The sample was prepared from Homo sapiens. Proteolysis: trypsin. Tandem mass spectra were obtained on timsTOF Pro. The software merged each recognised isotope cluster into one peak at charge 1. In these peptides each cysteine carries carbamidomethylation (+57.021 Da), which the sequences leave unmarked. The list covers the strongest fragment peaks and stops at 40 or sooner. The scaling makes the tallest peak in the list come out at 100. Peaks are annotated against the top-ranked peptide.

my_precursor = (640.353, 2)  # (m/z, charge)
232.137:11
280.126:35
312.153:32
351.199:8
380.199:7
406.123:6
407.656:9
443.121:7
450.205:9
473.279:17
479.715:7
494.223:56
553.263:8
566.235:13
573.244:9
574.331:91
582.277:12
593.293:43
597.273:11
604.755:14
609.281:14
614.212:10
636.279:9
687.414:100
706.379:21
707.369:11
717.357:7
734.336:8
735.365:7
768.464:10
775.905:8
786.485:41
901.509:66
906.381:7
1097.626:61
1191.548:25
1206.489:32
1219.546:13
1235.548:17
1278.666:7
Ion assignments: y2+ 232.137, b3+ 280.126, internal-PVD 312.153, y4+ 473.279, b5+ 494.223, y5+ 574.331, b6+ 593.293, y6+ 687.414, b7+ 706.379, y7-H2O+ 768.464, y7+ 786.485, y8+ 901.509, y10+ 1097.626
Proposed peptide: [Glu->pyro-Glu]-EAPVDVLTQIGR 0.75; else something unlisted 0.25